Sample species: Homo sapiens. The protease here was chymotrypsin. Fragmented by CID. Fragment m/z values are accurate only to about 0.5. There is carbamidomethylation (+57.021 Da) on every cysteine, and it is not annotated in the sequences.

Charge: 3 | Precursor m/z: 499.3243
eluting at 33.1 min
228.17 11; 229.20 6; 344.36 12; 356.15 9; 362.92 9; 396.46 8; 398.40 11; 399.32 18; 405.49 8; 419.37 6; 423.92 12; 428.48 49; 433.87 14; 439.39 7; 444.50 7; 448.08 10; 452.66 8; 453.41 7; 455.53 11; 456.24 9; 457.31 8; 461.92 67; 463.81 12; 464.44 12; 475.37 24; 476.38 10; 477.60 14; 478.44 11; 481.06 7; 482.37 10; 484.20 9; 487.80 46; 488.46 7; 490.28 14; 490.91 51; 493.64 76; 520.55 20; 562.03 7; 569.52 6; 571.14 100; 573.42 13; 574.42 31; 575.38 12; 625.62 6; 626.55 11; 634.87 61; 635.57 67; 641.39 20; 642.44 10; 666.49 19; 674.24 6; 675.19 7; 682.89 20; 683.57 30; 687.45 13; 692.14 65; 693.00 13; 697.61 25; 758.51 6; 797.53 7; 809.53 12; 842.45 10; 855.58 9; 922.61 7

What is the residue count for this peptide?
Length: 14 residues.

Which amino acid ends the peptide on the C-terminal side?
Leucine or isoleucine (L/I).

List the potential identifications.
INKTIAPALVSKKL
Reliability: firm

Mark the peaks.
y(4): 475.37
y(5): 574.42
y(6): 687.45
y(6)^2: 344.36
y(7): 758.51
y(8): 855.58
y(8)^2: 428.48
y(9)^2: 463.81
y(10)^2: 520.55
y(11)^2: 571.14
y(12)^2: 634.87
y(12)^3: 423.92
y(13)^2: 692.14
b(2): 228.17
b(3): 356.15
b(6): 641.39
b(8): 809.53
b(8)^2: 405.49
b(9): 922.61
y(8)-18^2: 419.37
y(11)-18^2: 562.03
b(4)-18: 439.39
b(8)-18^2: 396.46
b(9)^2 or y(13)^3: 461.92
b(13)^2 or y(13)-18^2: 682.89
precursor-18^3: 493.64
y(4) iso1: 476.38
y(5) iso1: 575.38
b(6) iso1: 642.44

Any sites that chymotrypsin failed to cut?
The missed-cleavage count is 1, with no cut after L9.